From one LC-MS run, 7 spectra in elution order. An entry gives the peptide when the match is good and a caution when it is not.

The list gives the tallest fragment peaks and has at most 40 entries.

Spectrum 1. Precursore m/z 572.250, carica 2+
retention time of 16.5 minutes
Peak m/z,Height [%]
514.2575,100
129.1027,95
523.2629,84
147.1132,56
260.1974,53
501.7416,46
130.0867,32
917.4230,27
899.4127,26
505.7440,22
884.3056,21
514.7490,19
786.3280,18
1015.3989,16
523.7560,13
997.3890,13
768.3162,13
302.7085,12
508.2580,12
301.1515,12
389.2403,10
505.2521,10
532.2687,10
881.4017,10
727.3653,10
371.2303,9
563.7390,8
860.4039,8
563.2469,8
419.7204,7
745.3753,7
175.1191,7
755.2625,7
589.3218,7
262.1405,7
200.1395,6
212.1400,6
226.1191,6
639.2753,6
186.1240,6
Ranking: {"KGDS[Phospho]SAEELK": "50%", "KGDSS[Phospho]AEELK": "45%"}
Peak assignments (first sequence): 129.1027 y1-H2O | 523.2629 parent-H3PO4++ | 147.1132 y1 | 260.1974 y2 | 130.0867 y1-NH3 | 917.4230 y9-H3PO4 | 899.4127 b9-H3PO4 | 884.3056 b8 | 786.3280 b8-H3PO4 | 1015.3989 y9 | 997.3890 b9 | 301.1515 b3 | 389.2403 y3 | 371.2303 y3-H2O | 563.7390 parent-NH3++ | 860.4039 y8-H3PO4 | 563.2469 parent-H2O++ | 745.3753 y7-H3PO4 | 755.2625 b7 | 589.3218 y5 | 186.1240 b2

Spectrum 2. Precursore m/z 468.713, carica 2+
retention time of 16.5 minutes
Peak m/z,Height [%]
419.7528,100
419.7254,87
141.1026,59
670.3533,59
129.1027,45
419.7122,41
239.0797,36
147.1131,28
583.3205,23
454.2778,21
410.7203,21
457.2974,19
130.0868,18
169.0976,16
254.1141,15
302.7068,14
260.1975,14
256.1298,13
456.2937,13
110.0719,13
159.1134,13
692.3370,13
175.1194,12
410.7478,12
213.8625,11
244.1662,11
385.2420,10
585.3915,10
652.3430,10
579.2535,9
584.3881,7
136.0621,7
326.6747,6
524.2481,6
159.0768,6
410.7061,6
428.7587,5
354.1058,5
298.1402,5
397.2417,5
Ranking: {"S[Phospho]VSEGHLK": "98%"}
Peak assignments: 419.7254 parent-H3PO4++ | 670.3533 y6 | 129.1027 y1-H2O | 239.0797 a2 | 147.1131 y1 | 583.3205 y5 | 454.2778 y4 | 130.0868 y1-NH3 | 169.0976 b2-H3PO4 | 260.1975 y2 | 256.1298 b3-H3PO4 | 110.0719 H immonium | 692.3370 b7-H3PO4 | 652.3430 y6-H2O | 579.2535 b6-H3PO4 | 326.6747 y6-H2O++ | 354.1058 b3

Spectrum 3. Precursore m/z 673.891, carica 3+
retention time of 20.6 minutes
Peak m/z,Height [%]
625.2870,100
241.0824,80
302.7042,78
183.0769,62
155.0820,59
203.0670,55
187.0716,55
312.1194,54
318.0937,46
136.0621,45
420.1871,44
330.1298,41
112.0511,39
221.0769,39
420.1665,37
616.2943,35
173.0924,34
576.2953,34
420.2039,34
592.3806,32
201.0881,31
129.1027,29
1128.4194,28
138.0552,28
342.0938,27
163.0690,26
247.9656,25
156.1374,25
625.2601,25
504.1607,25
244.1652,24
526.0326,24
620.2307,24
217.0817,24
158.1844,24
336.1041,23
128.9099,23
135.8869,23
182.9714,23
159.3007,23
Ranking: {"EAEEGEDDRDS[Phospho]ANGEDDS": "55%", "other": "45%"}
Peak assignments: 183.0769 b2-H2O | 203.0670 y2-H2O | 312.1194 b3-H2O | 318.0937 y3-H2O | 330.1298 b3 | 221.0769 y2 | 173.0924 a2 | 201.0881 b2 | 1128.4194 b10-H2O | 504.1607 y5-H2O | 336.1041 y3

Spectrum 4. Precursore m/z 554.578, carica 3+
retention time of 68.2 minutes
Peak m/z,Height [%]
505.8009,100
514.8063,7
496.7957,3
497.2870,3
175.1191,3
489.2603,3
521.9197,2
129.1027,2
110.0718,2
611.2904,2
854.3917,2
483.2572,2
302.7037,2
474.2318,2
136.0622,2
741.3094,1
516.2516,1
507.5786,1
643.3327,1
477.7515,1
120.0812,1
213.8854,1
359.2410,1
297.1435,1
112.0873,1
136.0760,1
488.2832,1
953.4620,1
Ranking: {"RFS[Phospho]NVGLVHTS[Phospho]ER": "55%", "RFS[Phospho]NVGLVHT[Phospho]SER": "35%"}
Peak assignments (first sequence): 175.1191 y1 | 521.9197 parent-H3PO4+++ | 110.0718 H immonium | 611.2904 y5-H3PO4 | 854.3917 b7 | 474.2318 y4-H3PO4 | 741.3094 b6 | 643.3327 b6-H3PO4 | 120.0812 F immonium | 112.0873 R-NH3 immonium | 953.4620 b8

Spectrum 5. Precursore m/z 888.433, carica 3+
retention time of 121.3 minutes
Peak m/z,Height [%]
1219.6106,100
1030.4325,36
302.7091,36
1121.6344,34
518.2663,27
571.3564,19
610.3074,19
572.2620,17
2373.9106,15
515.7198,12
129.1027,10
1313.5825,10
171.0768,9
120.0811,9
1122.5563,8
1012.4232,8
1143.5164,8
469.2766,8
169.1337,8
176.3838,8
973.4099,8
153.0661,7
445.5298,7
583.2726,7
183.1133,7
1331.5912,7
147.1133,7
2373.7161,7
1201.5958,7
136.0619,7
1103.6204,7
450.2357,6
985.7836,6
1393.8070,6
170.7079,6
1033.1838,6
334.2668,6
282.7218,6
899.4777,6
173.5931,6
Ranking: {"EPTSVSENEGISTIPSPVTS[Phospho]PVLSR": "80%", "EPTSVSENEGISTIPSPVT[Phospho]SPVLSR": "10%"}
Peak assignments (first sequence): 1219.6106 y11 | 1030.4325 b10 | 1121.6344 y11-H3PO4 | 518.2663 y9++ | 571.3564 y5 | 610.3074 y11++ | 1313.5825 b13-H2O | 1122.5563 y10 | 1012.4232 b10-H2O | 1143.5164 b11 | 469.2766 y9-H3PO4++ | 973.4099 b9 | 583.2726 b6-H2O | 1331.5912 b13 | 1201.5958 y11-H2O

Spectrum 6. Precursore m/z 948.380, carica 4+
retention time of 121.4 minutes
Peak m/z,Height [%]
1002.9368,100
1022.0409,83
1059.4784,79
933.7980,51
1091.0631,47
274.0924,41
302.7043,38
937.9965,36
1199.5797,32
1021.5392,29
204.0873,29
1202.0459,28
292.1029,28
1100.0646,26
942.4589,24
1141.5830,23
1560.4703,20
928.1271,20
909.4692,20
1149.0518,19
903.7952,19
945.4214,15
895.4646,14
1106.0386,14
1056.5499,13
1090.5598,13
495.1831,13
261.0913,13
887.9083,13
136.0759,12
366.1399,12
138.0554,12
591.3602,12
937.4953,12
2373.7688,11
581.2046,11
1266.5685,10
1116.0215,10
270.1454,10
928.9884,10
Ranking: {"MES[Phospho]EGGADDSAEEGDLLDDDDNEDRGDDQLELIK": "30%", "MESEGGADDS[Phospho]AEEGDLLDDDDNEDRGDDQLELIK": "30%", "other": "40%"}
Peak assignments (first sequence): 1002.9368 y17++ | 1059.4784 y18++ | 1202.0459 y21++ | 1560.4703 b15 | 945.4214 y16++ | 261.0913 b2 | 887.9083 y15++ | 1266.5685 y22++ | 1116.0215 y19++

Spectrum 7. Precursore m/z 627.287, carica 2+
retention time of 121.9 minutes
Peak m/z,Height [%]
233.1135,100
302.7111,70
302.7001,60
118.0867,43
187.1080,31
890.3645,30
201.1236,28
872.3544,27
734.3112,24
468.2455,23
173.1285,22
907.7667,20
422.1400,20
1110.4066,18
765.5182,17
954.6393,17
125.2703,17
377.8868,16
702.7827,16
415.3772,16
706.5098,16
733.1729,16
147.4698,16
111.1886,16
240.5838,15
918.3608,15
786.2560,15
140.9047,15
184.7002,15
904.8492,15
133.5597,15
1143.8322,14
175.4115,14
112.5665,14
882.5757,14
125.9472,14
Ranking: {"TPSLS[Phospho]PASSLDV": "70%", "T[Phospho]PSLSPASSLDV": "10%", "TPS[Phospho]LSPASSLDV": "5%"}
Peak assignments (first sequence): 233.1135 y2 | 118.0867 y1 | 890.3645 b9-H2O | 734.3112 b7 | 468.2455 b5-H3PO4

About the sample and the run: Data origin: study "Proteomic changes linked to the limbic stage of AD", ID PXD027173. Origin (species): Homo sapiens. Postmortem brain regions affected in the limbic stage of Alzheimer's disease (Braak III-IV) were compared with control brains by global proteomics, acetylation stoichiometry and phosphoproteomics. The regions are total hippocampus, CA1, entorhinal cortex and perirhinal cortex. Only 7 runs are deposited here, all from Alzheimer's disease tissue, mostly phosphoproteome runs. Protease used: trypsin. For these measurements the instrument was Q Exactive HF and fragmentation was done by HCD.